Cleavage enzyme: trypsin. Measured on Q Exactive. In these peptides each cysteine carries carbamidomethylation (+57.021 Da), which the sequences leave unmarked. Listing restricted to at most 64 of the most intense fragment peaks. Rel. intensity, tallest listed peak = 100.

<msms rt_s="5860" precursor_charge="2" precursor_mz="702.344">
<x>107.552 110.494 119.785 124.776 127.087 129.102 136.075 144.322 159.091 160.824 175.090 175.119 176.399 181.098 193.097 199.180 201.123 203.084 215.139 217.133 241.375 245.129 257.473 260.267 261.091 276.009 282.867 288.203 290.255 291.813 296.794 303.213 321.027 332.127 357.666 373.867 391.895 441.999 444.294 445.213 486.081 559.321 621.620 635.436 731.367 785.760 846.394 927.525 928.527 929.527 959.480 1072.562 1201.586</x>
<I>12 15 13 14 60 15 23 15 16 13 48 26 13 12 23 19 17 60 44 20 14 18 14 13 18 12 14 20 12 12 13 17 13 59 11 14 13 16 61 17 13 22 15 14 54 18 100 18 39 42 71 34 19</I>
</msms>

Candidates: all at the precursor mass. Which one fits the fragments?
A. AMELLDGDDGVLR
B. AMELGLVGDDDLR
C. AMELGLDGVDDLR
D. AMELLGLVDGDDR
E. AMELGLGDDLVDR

Option A. Matching b and y ions: 11 for A, 8 for B, 8 for C, 8 for D and 7 for E.

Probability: 0.99
Ions assigned:
| m/z | ion |
|---|---|
| 175.119 | y1 +R |
| 288.203 | y2 +L |
| 444.294 | y4 +GV |
| 559.321 | y5 +D |
| 731.367 | y7 +GD |
| 846.394 | y8 +D |
| 959.480 | y9 +L |
| 1072.562 | y10 +L |
| 203.084 | b2 +AM |
| 332.127 | b3 +E |
| 445.213 | b4 +L |
| 175.090 | a2 |
| 261.091 | ME internal |